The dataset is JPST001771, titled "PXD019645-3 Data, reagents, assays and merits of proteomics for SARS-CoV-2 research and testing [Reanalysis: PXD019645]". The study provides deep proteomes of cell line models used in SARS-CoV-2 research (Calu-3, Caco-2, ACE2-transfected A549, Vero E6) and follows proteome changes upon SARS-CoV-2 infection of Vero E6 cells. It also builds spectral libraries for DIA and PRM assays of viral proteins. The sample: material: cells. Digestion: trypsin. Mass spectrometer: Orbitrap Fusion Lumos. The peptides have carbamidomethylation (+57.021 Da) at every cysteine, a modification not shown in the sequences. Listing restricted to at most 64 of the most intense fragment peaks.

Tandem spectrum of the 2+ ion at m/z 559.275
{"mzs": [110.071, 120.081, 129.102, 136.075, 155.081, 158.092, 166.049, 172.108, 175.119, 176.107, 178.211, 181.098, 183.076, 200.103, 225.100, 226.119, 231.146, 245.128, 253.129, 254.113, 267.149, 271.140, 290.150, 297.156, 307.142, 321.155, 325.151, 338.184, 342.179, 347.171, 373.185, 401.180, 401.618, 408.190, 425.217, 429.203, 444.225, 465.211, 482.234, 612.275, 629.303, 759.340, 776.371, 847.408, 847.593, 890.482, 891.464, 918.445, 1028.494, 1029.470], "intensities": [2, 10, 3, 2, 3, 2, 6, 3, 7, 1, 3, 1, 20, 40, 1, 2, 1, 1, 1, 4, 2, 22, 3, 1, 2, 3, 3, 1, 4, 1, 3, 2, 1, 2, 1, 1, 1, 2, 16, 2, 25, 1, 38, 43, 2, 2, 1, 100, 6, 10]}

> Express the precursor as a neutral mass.
1116.535 Da. Working: subtract the proton mass 1.00728 from the m/z, then multiply by 2.

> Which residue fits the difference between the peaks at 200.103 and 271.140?
Observed difference: 71.037. Matching residue: alanine (A). Residue mass: 71.037.

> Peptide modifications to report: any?
No, there is none to report.

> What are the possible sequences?
AQAAFFGSYR, 99%

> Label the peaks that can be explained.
[(120.081, "Imm-F"), (136.075, "Imm-Y"), (158.092, "y1-NH3"), (172.108, "a2"), (175.119, "y1"), (183.076, "b2-NH3"), (200.103, "b2"), (253.129, "b3-H2O"), (254.113, "b3-NH3"), (271.140, "b3"), (290.150, "internal-AAF"), (321.155, "y2-NH3"), (325.151, "b4-NH3"), (338.184, "y2"), (342.179, "b4"), (408.190, "y3-NH3"), (425.217, "y3"), (465.211, "y4-NH3"), (482.234, "y4"), (612.275, "y5-NH3"), (629.303, "y5"), (759.340, "y6-NH3"), (776.371, "y6"), (847.408, "y7"), (918.445, "y8"), (1028.494, "y9-H2O"), (1029.470, "y9-NH3")]

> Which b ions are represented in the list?
b2, b3 and b4.

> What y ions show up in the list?
y1, y2, y3, y4, y5, y6, y7 and y8.

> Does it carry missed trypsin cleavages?
Missed sites: 0.